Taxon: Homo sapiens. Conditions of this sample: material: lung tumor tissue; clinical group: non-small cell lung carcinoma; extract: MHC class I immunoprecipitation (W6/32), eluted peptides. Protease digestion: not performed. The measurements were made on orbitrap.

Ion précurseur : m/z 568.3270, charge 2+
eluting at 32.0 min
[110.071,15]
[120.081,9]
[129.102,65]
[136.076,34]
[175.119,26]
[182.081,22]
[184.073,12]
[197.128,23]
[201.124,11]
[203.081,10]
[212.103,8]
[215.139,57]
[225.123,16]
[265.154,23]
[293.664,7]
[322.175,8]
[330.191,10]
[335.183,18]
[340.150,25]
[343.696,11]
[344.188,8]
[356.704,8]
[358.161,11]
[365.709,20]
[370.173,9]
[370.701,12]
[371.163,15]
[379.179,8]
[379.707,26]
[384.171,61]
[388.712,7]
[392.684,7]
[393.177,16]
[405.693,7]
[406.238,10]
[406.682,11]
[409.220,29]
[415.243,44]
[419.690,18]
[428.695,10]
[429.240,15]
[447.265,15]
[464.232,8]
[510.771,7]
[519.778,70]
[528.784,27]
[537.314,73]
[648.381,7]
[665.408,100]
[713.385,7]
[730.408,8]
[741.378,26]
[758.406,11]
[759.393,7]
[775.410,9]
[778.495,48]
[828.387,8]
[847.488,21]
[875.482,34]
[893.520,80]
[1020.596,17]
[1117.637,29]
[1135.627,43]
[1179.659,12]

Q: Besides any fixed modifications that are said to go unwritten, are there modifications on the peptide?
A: No.

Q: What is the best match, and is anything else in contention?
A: EIDIKKYAR (0.99)

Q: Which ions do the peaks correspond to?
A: 136.076: imm Y, 175.119: y1, 215.139: a2, 225.123: b2-H2O, 340.150: b3-H2O, 358.161: b3, 409.220: y3, 447.265: y7++, 537.314: y4, 648.381: y5-NH3, 665.408: y5, 778.495: y6, 893.520: y7

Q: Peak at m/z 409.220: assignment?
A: You are looking at y3 at m/z 409.220, which corresponds to the last 3 residues (YAR), charge 1+.